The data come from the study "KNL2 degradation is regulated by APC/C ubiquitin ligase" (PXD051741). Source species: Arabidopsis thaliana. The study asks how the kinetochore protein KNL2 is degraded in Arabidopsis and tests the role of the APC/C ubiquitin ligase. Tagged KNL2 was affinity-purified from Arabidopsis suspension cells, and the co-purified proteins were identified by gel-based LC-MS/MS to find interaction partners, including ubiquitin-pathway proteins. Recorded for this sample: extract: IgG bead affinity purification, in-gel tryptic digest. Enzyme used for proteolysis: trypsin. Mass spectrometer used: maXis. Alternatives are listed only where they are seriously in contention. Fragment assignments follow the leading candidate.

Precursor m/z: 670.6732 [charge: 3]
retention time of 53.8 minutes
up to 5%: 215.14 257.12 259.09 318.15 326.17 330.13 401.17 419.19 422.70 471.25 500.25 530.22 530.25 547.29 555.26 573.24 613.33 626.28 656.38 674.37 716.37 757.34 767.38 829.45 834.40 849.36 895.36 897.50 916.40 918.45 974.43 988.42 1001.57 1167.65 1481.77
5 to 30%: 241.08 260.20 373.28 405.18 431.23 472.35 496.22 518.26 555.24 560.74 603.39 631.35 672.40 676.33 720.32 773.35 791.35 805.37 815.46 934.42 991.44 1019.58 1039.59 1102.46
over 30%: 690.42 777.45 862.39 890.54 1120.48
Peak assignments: 241.08 internal EE-H2O; 259.09 internal EE; 260.20 y2; 318.15 internal SMV; 330.13 internal AEE; 373.28 y3; 401.17 internal AAEE; 405.18 internal SSMV; 422.70 b8-H2O²⁺; 431.23 internal SMVL; 472.35 y4; 496.22 b9²⁺; 555.24 b5-H2O; 560.74 b10²⁺; 573.24 b5; 603.39 y5; 672.40 y6-H2O; 690.42 y6; 720.32 b6; 773.35 b7-H2O; 777.45 y7; 791.35 b7; 834.40 a8; 862.39 b8; 890.54 y8; 991.44 b9; 1001.57 y9-H2O; 1019.58 y9; 1102.46 b10-H2O; 1120.48 b10
Peptide call: GEEKEFAAEEISSMVLIK (99%)
Modifications: none | Calculated monoisotopic mass: 2009.0027 Da | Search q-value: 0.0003 | Precursor neutral mass: 2008.998 Da | Stretches of unproven order: G1-E5, I17-K18